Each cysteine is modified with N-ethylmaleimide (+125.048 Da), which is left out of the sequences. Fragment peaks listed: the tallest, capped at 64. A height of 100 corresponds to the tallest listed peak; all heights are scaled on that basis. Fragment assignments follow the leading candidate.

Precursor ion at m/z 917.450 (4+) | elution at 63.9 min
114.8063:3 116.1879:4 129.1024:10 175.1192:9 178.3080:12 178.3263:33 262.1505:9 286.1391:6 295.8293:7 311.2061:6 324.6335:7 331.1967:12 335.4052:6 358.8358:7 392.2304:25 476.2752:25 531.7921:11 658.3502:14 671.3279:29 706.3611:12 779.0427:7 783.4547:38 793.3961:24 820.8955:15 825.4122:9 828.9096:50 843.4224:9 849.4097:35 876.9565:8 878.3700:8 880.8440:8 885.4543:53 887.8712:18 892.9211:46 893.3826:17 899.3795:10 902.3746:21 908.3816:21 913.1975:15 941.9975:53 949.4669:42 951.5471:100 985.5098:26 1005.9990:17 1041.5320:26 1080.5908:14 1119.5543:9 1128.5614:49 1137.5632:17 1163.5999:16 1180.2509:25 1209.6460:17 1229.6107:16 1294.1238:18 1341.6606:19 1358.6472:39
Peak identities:
y7	783.4547
y7²⁺	392.2304
y9	951.5471
y9²⁺	476.2752
y10	1080.5908
y11	1209.6460
y13²⁺	706.3611
y16²⁺	820.8955
y17²⁺	849.4097
y18²⁺	892.9211
y19²⁺	949.4669
y20²⁺	1005.9990
y21²⁺	1041.5320
y23²⁺	1163.5999
y33³⁺	1137.5632
y34³⁺	1180.2509
b12	1341.6606
b12²⁺	671.3279
b14²⁺	793.3961
b15²⁺	828.9096
b16²⁺	885.4543
b17²⁺	941.9975
b18²⁺	985.5098
b22²⁺	1128.5614
b24²⁺	1229.6107
b25²⁺	1294.1238
b26²⁺	1358.6472
y1-H2O	129.1024
y10-H2O²⁺	531.7921
b22-H2O²⁺	1119.5543
p-NH3⁴⁺	913.1975
Peptide call: KQEESRPSTPSNPFALLSGGGDMAEEPAPASQRPK
Probability correct: 0.90
Formula: C155H248N46O55S
Theoretical neutral mass: 3665.7744 Da
Bond coverage: 14 of 34
Residues whose order the peaks leave open: E3-N12, P13-F14, G20-D22, M23-A24, P27-A28, P29-K35

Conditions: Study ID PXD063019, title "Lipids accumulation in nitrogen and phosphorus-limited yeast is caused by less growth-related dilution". Species in the dataset: Yarrowia lipolytica and Rhodotorula toruloides. The sample: strain: IFO0880; material: cells; method: label-free data-dependent acquisition, Orbitrap Fusion Lumos. Peptides were produced with trypsin as the protease. The spectra were recorded with HCD fragmentation.